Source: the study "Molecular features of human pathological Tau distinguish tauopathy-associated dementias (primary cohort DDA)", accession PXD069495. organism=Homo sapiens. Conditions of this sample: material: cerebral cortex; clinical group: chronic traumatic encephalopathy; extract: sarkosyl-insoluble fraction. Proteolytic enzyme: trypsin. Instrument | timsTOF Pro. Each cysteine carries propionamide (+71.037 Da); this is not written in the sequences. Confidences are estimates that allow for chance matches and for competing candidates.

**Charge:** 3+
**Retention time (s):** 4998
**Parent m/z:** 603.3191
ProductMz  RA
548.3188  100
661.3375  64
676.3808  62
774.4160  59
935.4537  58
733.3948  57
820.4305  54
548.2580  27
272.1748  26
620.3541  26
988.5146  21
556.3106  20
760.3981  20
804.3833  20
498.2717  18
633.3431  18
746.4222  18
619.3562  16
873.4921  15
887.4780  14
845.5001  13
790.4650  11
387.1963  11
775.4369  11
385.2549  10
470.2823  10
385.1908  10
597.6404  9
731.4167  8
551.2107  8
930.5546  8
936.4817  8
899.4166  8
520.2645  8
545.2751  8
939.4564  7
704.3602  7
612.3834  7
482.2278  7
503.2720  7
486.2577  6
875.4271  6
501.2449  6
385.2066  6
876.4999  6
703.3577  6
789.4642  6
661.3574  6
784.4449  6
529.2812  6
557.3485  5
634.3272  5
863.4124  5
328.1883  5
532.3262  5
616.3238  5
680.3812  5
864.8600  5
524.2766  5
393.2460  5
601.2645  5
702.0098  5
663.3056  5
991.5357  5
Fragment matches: y2 at 272.17; internal-LVD at 328.19; b3 at 385.19; y3 at 385.25; a4 at 470.28; b4 at 498.27; y4 at 548.32; parent-NH3³⁺ at 597.64; y5 at 619.36; a5 at 633.34; b5 at 661.34; y6 at 676.38; y7 at 733.39; a6 at 746.42; b6 at 774.42; y8 at 820.43; a7 at 845.50; b7 at 873.49; y9 at 935.45; b8 at 988.51
Assignment: LPCIYLVDSGGAYLPR
Estimated confidence: 0.99
Mods: only the fixed ones
Molecular formula: C83H130N20O23S
Theoretical neutral mass: 1806.9338 Da
Matched intensity: 63%
Backbone bonds with an ion: 12 of 15
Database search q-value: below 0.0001
Protein: Methylcrotonoyl-CoA carboxylase beta chain, mitochondrial (MCCC2, Q9HCC0)
Location: 165-180
Organism: Homo sapiens
Measured neutral mass: 1806.935 Da
Order not shown by the fragments: L1-C3, P15-R16